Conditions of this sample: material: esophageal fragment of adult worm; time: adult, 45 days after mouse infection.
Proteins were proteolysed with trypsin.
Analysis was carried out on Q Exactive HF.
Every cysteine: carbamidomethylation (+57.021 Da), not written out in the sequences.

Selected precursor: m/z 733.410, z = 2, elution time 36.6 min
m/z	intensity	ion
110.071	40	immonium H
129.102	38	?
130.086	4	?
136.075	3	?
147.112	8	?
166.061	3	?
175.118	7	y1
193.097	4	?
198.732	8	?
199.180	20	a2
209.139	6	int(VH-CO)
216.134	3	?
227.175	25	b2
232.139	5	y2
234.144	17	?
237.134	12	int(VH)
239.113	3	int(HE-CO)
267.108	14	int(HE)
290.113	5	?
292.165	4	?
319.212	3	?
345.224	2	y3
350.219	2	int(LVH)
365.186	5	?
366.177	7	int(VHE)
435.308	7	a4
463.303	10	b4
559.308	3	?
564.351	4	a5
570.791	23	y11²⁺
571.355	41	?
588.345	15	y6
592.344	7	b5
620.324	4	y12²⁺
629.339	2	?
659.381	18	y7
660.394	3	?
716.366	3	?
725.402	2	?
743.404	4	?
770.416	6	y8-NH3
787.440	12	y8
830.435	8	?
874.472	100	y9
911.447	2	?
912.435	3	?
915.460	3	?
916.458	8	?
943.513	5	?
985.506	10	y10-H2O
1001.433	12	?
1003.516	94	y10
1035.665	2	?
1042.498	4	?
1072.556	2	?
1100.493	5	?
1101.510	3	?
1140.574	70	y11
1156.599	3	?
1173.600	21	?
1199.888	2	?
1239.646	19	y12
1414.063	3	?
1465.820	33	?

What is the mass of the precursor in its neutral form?
From (m/z − 1.00728) × 2 we get 1464.805 Da.

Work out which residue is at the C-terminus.
R, arginine.

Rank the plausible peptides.
ILVHESQAGSVIGR
Reliability: almost certain, 99%
Alternatives: none

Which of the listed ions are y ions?
y1, y2, y3, y6, y7, y8, y9, y10, y11 and y12.

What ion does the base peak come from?
The peak at m/z 874.472 is y9: the last 9 residues (SQAGSVIGR), charge 1+.

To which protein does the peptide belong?
Heterogeneous nuclear ribonucleoprotein K (A0A5K4FEM7), residues 137 to 150 (not unique: other genes encoding it, 2).

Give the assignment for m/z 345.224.
Assignment for m/z 345.224: y3, i.e. the last 3 residues (IGR), charge 1+.